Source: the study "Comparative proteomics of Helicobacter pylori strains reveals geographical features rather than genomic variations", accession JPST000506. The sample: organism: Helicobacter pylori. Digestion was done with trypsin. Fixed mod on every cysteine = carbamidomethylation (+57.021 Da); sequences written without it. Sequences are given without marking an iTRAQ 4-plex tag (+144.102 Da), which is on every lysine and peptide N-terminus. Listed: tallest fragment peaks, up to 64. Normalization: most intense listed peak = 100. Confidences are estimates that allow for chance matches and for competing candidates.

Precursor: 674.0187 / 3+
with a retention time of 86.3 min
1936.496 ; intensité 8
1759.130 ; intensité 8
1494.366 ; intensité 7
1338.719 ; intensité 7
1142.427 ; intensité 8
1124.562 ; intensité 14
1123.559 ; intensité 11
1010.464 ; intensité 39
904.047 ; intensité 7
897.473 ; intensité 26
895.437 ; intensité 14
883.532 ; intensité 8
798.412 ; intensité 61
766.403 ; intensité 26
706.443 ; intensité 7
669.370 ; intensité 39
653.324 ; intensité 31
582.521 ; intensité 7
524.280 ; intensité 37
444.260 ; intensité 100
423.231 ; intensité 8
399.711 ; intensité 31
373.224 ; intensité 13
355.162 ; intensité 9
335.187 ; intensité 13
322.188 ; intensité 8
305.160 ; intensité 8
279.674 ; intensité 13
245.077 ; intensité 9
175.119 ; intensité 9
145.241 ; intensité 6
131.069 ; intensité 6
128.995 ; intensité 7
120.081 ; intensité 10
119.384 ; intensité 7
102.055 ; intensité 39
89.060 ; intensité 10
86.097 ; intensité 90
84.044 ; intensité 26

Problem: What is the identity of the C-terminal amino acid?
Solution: R, that is, arginine.

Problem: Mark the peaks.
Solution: 175.119: y1 +R, 322.188: y2 +F, 423.231: y3 +T, 524.280: y4 +T, 653.324: y5 +E, 766.403: y6 +L, 895.437: y7 +E, 1010.464: y8 +D, 1123.559: y9 +I, 373.224: b2 +VE, 444.260: b3 +A, 669.370: b5 +PQ, 798.412: b6 +E, 897.473: b7 +V, 305.160: y2-NH3, 245.077: internal DE, 355.162: internal PQE, 84.044: Imm-E-H2O, 86.097: Imm-L/I, 102.055: Imm-E, 120.081: Imm-F, 1124.562: y9 isotope

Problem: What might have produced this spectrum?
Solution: VEAPQEVIDELETTFR
Confidence: 99%
Alternatives: -

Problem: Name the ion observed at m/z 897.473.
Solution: Peak m/z 897.473 -> b7: the first 7 residues (VEAPQEV), charge 1+.

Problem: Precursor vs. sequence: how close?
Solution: Taking 674.0167 as the calculated m/z, the error equals +3.0 ppm.

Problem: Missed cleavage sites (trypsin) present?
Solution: No missed cleavages.